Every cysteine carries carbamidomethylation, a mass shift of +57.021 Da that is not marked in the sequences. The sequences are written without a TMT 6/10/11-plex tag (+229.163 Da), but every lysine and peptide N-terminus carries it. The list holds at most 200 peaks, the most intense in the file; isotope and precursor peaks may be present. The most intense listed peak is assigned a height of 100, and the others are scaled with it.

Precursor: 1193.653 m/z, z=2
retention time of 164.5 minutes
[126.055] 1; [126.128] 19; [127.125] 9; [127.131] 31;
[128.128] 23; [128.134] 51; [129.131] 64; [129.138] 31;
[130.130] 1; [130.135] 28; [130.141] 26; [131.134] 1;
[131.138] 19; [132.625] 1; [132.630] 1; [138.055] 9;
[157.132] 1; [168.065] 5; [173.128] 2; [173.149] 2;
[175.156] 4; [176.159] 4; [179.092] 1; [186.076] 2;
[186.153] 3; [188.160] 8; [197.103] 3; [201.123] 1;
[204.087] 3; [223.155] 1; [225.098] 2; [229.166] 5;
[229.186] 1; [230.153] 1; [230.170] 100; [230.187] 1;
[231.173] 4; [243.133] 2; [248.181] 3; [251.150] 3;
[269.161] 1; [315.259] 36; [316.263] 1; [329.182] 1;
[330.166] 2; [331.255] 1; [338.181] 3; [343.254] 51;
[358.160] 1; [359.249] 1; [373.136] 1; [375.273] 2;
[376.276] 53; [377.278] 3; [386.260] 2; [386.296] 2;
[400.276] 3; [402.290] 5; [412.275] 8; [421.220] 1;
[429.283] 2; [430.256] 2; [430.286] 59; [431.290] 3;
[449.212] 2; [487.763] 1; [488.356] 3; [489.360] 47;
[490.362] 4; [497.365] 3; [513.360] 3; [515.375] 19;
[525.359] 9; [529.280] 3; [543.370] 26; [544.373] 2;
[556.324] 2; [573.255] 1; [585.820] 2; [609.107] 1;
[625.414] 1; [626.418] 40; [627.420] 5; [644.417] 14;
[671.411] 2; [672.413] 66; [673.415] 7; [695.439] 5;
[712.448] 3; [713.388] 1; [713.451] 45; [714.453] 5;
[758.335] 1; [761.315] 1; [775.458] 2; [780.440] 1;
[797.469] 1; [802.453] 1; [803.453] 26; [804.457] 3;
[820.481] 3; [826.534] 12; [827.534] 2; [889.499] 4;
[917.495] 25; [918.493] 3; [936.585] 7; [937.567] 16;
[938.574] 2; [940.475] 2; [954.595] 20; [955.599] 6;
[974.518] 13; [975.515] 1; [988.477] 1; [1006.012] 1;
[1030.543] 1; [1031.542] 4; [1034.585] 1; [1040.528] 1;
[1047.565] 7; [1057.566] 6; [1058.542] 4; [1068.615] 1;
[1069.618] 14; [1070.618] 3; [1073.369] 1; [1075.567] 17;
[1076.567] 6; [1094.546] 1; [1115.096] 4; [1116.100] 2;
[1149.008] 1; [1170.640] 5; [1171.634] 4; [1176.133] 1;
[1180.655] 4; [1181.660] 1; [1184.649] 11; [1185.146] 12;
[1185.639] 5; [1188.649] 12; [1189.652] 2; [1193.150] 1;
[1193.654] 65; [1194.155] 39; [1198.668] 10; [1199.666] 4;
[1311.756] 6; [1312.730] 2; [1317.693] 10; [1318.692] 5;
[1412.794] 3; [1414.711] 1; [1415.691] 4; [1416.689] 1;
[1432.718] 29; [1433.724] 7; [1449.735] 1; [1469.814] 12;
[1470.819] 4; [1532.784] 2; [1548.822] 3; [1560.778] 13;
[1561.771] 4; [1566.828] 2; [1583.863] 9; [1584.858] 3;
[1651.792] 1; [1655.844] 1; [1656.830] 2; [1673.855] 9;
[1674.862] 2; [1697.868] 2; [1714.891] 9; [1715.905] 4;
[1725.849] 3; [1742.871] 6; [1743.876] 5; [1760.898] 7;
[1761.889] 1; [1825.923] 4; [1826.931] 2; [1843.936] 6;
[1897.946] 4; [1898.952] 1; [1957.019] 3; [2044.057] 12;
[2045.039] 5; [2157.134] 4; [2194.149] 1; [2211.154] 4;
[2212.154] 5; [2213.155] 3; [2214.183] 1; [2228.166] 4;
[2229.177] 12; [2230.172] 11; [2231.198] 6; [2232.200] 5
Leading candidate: ISIEMNGTLEDQLSHLK, 0.99
Chemical formula: C98[13C]8H178N24[15N]2O33S | Calculated monoisotopic mass: 2385.2979 Da | Intensity explained: 88% | Bonds covered: 16 of 16 | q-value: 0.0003 | Protein: Alpha-actinin-4 (ACTN4, O43707) | Organism: Homo sapiens | Observed mass: 2385.291 Da
Fragment matches: 126.128 [reporter ion], 127.125 [reporter ion], 127.131 [reporter ion], 128.128 [reporter ion], 128.134 [reporter ion], 129.131 [reporter ion], 129.138 [reporter ion], 130.130 [reporter ion], 130.135 [reporter ion], 130.141 [reporter ion], 131.134 [reporter ion], 131.138 [reporter ion], 173.128 [internal-SI-CO], 197.103 [internal-SH-CO], 201.123 [internal-SI], 223.155 [internal-HL-CO], 225.098 [internal-SH], 230.170 [intact tag], 231.173 [intact tag iso1], 243.133 [internal-IE], 251.150 [internal-HL], 315.259 [a1], 316.263 [a1 iso1], 329.182 [internal-QLS], 330.166 [internal-SIE], 338.181 [internal-LSH], 343.254 [b1], 358.160 [internal-LED], 359.249 [y1-NH3], 373.136 [internal-EDQ], 376.276 [y1], 377.278 [y1 iso1], 402.290 [a2], 412.275 [b2-H2O], 430.286 [b2], 431.290 [b2 iso1], 489.360 [y2], 490.362 [y2 iso1], 515.375 [a3], 525.359 [b3-H2O], 543.370 [b3], 544.373 [b3 iso1], 626.418 [y3], 627.420 [y3 iso1], 644.417 [a4], 672.413 [b4], 673.415 [b4 iso1], 695.439 [y4-H2O], 713.451 [y4], 714.453 [y4 iso1], 775.458 [a5], 803.453 [b5], 804.457 [b5 iso1], 826.534 [y5], 827.534 [y5 iso1], 889.499 [a6], 917.495 [b6], 918.493 [b6 iso1], 936.585 [y6-H2O], 937.567 [y6-NH3], 938.574 [y6-NH3 iso1], 940.475 [b15-H2O++], 954.595 [y6], 955.599 [y6 iso1], 974.518 [b7], 975.515 [b7 iso1], 1047.565 [a8], 1058.542 [b8-NH3], 1069.618 [y7], 1070.618 [y7 iso1], 1075.567 [b8], 1076.567 [b8 iso1], 1170.640 [b9-H2O], 1171.634 [b9-H2O iso1], 1180.655 [y8-H2O], 1181.660 [y8-H2O iso1], 1184.649 [prec-H2O++], 1185.146 [prec-H2O++ iso1], 1185.639 [prec-H2O++ iso2], 1188.649 [b9], 1189.652 [b9 iso1], 1193.654 [prec++], 1194.155 [prec++ iso1], 1198.668 [y8], 1199.666 [y8 iso1], 1311.756 [y9], 1317.693 [b10], 1318.692 [b10 iso1], 1412.794 [y10], 1414.711 [b11-H2O], 1415.691 [b11-NH3], 1416.689 [b11-NH3 iso1], 1432.718 [b11], 1433.724 [b11 iso1], 1469.814 [y11], 1470.819 [y11 iso1], 1532.784 [a12], 1560.778 [b12], 1561.771 [b12 iso1], 1566.828 [y12-NH3], 1583.863 [y12], 1584.858 [y12 iso1], 1655.844 [b13-H2O], 1656.830 [b13-NH3], 1673.855 [b13], 1674.862 [b13 iso1], 1697.868 [y13-NH3], 1714.891 [y13], 1715.905 [y13 iso1], 1742.871 [b14-H2O], 1743.876 [b14-H2O iso1], 1760.898 [b14], 1761.889 [b14 iso1], 1825.923 [y14-H2O], 1826.931 [y14-H2O iso1], 1843.936 [y14], 1897.946 [b15], 1898.952 [b15 iso1], 1957.019 [y15], 2044.057 [y16]

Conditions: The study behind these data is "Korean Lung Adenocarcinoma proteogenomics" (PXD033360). The sample is from Homo sapiens. Peptides were produced with trypsin as the protease. Instrument: Q Exactive (fragmentation by HCD).